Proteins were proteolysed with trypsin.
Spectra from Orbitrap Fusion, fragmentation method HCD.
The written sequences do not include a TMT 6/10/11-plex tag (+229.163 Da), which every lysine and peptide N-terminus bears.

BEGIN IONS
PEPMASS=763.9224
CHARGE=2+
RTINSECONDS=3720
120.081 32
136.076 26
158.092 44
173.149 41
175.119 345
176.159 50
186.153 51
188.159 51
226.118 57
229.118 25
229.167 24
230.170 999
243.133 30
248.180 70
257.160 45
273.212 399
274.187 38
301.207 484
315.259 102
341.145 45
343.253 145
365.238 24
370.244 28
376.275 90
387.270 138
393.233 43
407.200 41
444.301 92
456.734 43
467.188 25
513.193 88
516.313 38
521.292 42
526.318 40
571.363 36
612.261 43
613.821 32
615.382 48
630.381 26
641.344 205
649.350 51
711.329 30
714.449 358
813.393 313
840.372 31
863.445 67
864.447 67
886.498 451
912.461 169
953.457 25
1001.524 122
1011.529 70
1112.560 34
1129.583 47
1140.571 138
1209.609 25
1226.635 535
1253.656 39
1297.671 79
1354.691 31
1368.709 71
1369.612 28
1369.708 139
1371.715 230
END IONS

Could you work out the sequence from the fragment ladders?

The precursor, m/z 763.9224 with charge state 2+, has neutral mass 1525.830 Da.

From the C-terminus, the y series, with water plus one proton (19.018) as its origin:
y1 175.119: +156.101 = R
y2 274.187: +99.068 = V
y3 387.270: +113.083 = L/I
y4 516.313: +129.043 = E
y5 615.382: +99.069 = V
y6 714.449: +99.067 = V
y8 886.498: +172.049 = a gap (could be D + G, in either order)
y9 1001.524: +115.026 = D
y10 1129.583: +128.059 = Q
y11 1226.635: +97.052 = P
MH+ minus the last y ion: 300.20 = A with the terminal +229.16

b series, N-terminal residue first, counted from a proton (1.007):
b1 301.207: +300.200 = A with the terminal +229.16
b3 526.318: +225.111 = a gap (could be P + Q, in either order)
b4 641.344: +115.026 = D
b6 813.393: +172.049 = a gap (could be D + G, in either order)
b7 912.461: +99.068 = V
b8 1011.529: +99.068 = V
b9 1140.571: +129.042 = E
b10 1253.656: +113.085 = L/I
Beyond the last b ion, up to the whole peptide (MH+, less water): 255.17 = a gap (could be R + V, in either order)

The steps fix APQD(172.049 Da)VVELVR, where a mass stands for residues that they leave open. L = Leu or Ile.

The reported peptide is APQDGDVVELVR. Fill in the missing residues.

The gap of 172.049 is GD, calculated 172.048.
The peptide's calculated mass is 1525.830 Da.

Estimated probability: 99%
Matched peaks:
158.092 → y1-17
175.119 → y1
226.118 → int. PQ
229.118 → int. VE
230.170 → intact tag
243.133 → int. EL
257.160 → y2-17
273.212 → a1
274.187 → y2
301.207 → b1
341.145 → int. PQD
370.244 → y3-17
387.270 → y3
513.193 → int. PQDGD
516.313 → y4
526.318 → b3
612.261 → int. PQDGDV
613.821 → y11(2+)
615.382 → y5
641.344 → b4
714.449 → y6
813.393 → b6
886.498 → y8
912.461 → b7
1001.524 → y9
1011.529 → b8
1112.560 → y10-17
1129.583 → y10
1140.571 → b9
1209.609 → y11-17
1226.635 → y11
1253.656 → b10